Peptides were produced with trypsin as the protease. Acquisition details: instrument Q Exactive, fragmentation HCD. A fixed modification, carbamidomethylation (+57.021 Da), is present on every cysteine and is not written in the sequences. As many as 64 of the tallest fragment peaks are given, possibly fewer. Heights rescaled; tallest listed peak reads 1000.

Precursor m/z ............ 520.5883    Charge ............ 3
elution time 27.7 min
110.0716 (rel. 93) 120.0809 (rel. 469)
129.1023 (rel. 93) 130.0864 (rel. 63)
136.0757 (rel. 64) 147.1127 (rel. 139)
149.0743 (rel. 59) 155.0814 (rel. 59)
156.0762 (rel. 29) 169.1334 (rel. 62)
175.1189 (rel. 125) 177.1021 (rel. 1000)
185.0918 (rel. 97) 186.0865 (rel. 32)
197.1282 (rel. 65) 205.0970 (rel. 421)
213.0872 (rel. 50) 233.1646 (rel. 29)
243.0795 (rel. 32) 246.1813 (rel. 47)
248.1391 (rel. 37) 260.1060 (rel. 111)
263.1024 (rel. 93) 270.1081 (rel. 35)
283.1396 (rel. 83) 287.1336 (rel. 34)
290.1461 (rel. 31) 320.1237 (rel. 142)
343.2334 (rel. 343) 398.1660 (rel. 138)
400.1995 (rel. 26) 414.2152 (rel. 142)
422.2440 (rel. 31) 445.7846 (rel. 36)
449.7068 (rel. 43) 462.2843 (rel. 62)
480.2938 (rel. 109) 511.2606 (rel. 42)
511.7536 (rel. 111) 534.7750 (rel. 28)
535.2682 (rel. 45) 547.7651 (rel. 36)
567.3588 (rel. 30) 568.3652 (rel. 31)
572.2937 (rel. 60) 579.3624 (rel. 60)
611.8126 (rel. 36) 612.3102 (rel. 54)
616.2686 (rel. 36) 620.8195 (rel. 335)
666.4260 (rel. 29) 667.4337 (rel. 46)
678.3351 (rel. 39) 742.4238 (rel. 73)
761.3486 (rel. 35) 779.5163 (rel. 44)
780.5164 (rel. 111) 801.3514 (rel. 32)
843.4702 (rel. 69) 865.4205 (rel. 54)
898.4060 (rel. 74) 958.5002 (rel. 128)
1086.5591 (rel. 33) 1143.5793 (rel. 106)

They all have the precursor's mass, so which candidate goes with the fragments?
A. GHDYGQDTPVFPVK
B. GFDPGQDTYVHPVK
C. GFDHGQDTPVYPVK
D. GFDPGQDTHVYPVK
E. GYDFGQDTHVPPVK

The answer is B, GFDPGQDTYVHPVK.

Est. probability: 0.99
Fragment matches: {"y1+": 147.1127, "y2+": 246.1813, "y3+": 343.2334, "y4+": 480.2938, "y5+": 579.3624, "y6+": 742.4238, "y7+": 843.4702, "y7++": 422.2440, "y8+": 958.5002, "y9+": 1086.5591, "y10+": 1143.5793, "y10++": 572.2937, "y11++": 620.8195, "y11+++": 414.2152, "y12++": 678.3351, "b2+": 205.0970, "b3+": 320.1237, "y1-H2O+": 129.1023, "y1-NH3+": 130.0864, "y4-H2O+": 462.2843, "y9-H2O++": 534.7750, "y9-NH3++": 535.2682, "y11-H2O++": 611.8126, "y11-NH3++": 612.3102, "a2+": 177.1021, "internal PG": 155.0814, "internal PV-CO": 169.1334, "internal DP-CO": 185.0918, "internal GQ": 186.0865, "internal PV": 197.1282, "internal DP": 213.0872, "internal FD": 263.1024, "internal DPG": 270.1081, "internal PGQ": 283.1396, "internal DPGQ": 398.1660, "internal YVH": 400.1995, "immonium H": 110.0716, "immonium F": 120.0809, "immonium Y": 136.0757}